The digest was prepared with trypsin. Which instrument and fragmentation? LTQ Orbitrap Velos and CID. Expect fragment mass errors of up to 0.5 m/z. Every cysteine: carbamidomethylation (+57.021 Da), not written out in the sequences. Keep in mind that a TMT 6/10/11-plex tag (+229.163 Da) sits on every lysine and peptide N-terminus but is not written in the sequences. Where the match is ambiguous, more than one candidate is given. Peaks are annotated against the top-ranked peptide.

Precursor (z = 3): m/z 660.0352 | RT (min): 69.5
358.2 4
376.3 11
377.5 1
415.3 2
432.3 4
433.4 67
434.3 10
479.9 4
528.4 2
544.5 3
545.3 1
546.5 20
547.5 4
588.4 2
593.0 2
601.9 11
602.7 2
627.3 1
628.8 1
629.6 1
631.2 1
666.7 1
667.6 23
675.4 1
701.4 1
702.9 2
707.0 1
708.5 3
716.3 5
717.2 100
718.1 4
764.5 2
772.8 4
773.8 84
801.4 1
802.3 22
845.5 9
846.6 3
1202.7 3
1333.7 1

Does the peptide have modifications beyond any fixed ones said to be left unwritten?
No, none.

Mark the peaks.
y1 +K = 376.3; y2 +G = 433.4; y3 +L = 546.5; b4 = 675.4; b6 +GI = 845.5; b7²⁺ +L = 479.9; b8²⁺ +E = 544.5; b9 +D = 1202.7; b9²⁺ = 601.9; b10 +M = 1333.7; b10²⁺ = 667.6; b11²⁺ +V = 717.2; b12²⁺ +L = 773.8; b13²⁺ +G = 802.3; y2-H2O = 415.3; y1 isotope = 377.5; y2 isotope = 434.3; b6 isotope = 846.6

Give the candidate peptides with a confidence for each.
TDTQGILEDMVLGK
Reliability: very strong, 99%
Also possible: none

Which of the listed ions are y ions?
y1, y2 and y3.

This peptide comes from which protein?
Malate dehydrogenase (PECAL_4P06640, A0A8J2WZ72), residues 255 to 268.

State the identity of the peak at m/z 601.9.
The ion b9²⁺ gives the peak at m/z 601.9; it corresponds to the first 9 residues (TDTQGILED), charge 2+.